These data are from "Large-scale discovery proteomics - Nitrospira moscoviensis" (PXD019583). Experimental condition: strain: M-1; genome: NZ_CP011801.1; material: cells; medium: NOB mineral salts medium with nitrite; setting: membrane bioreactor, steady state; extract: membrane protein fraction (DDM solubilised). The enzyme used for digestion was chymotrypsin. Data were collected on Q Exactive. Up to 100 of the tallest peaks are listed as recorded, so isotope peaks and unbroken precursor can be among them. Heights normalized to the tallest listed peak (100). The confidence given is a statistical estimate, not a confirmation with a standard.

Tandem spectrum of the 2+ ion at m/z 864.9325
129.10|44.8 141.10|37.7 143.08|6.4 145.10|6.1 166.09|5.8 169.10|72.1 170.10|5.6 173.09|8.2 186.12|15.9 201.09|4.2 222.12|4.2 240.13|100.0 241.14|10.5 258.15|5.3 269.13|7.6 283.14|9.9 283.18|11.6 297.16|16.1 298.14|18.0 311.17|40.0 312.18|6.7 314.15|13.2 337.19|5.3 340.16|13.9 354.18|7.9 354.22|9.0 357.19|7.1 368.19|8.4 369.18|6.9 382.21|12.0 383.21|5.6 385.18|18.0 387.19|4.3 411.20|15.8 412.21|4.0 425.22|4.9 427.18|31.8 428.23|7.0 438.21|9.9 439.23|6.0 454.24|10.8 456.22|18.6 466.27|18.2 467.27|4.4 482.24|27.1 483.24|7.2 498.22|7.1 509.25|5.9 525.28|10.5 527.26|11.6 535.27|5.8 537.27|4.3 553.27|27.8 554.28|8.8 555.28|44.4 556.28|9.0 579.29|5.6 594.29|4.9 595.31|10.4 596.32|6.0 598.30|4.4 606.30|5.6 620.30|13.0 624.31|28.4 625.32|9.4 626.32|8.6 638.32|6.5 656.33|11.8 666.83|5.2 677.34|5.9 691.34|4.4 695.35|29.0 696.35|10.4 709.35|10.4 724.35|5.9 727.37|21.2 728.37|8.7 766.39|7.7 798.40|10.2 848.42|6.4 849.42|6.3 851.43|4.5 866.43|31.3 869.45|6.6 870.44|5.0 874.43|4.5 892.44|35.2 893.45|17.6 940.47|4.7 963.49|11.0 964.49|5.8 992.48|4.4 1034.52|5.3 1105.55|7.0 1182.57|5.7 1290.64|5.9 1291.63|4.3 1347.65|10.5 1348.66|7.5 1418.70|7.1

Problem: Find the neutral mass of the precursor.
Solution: Evaluating 2 × (m/z − 1.00728) gives 1727.850 Da.

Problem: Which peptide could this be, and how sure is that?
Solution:
- AAPAAGGGAAAAPAEEKTAF (99%)

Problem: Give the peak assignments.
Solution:
* 166.09 = y1
* 466.27 = y4
* 595.31 = y5
* 724.35 = y6
* 892.44 = y8
* 963.49 = y9
* 1034.52 = y10
* 1105.55 = y11
* 1290.64 = y14
* 1347.65 = y15
* 1418.70 = y16
* 143.08 = b2
* 240.13 = b3
* 311.17 = b4
* 382.21 = b5
* 439.23 = b6
* 553.27 = b8
* 624.31 = b9
* 695.35 = b10
* 766.39 = b11
* 874.43 = y8-H2O
* 509.25 = y10-NH3++
* 222.12 = b3-H2O
* 535.27 = b8-H2O
* 606.30 = b9-H2O
* 677.34 = b10-H2O
* 283.18 = a4
* 354.22 = a5
* 525.28 = a8
* 596.32 = a9
* 297.16 = int(PAAG)
* 298.14 = int(PAE)
* 354.18 = int(PAAGG)
* 369.18 = int(APAE)
* 387.19 = int(EEK)
* 427.18 = int(PAEE)
* 555.28 = int(PAEEK)
* 656.33 = int(PAEEKT)
* 241.14 = b3 isotope
* 312.18 = b4 isotope
* 467.27 = y4 isotope
* 554.28 = b8 isotope
* 556.28 = int(PAEEK) isotope
* 625.32 = b9 isotope
* 696.35 = b10 isotope
* 893.45 = y8 isotope
* 964.49 = y9 isotope
* 1291.63 = y14 isotope
* 1348.66 = y15 isotope

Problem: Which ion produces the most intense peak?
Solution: mz=240.13; ion=b3; description=the first 3 residues (AAP), charge 1+

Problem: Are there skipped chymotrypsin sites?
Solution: No missed cleavages.

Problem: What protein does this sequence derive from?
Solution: Multifunctional fusion protein (rplJL, A0A0K2G9H7), residues 226 to 245.

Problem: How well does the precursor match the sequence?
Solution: The m/z should be 864.9312 in theory, so the error is +1.5 ppm.